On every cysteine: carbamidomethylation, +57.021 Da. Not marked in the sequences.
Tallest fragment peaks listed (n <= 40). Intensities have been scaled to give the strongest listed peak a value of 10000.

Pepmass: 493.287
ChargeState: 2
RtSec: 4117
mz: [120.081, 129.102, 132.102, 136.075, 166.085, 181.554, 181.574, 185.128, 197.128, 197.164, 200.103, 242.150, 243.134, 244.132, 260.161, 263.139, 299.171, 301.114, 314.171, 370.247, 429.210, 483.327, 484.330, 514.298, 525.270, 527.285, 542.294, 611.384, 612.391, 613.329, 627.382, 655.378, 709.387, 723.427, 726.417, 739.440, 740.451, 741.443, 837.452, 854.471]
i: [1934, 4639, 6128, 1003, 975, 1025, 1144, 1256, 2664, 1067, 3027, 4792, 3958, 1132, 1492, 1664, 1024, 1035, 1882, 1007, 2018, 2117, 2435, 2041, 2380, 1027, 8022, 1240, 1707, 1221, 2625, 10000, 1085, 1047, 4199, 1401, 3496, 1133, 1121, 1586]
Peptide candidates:
1. KDNALLAQL - secure, 99%
Chemical formula: C43H76N12O14
Theoretical neutral mass: 984.5604 Da
Share of listed intensity explained: 67%
Bond coverage: 6 of 8
Precursor neutral mass: 984.559 Da
Peaks accounted for: y1 at 132.102 | internal-AL at 185.128 | internal-AQ at 200.103 | y2-H2O at 242.150 | y2-NH3 at 243.134 | b2 at 244.132 | y2 at 260.161 | b5-NH3^2 at 263.139 | internal-NAL at 299.171 | internal-DNA at 301.114 | y3-NH3 at 314.171 | b4 at 429.210 | a5 at 514.298 | b5-NH3 at 525.270 | b5 at 542.294 | y6-NH3 at 611.384 | a6 at 627.382 | b6 at 655.378 | b7-NH3 at 709.387 | b7 at 726.417 | b8-NH3 at 837.452 | b8 at 854.471

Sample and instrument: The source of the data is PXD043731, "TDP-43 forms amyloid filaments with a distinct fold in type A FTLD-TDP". The sample originates from Homo sapiens. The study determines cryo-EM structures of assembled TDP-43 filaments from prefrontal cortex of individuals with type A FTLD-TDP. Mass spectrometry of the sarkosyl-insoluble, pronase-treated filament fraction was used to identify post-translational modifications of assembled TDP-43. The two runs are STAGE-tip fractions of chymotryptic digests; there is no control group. The enzyme used for digestion was chymotrypsin. Mass spectrometer: Orbitrap Eclipse. Fragmentation method: HCD.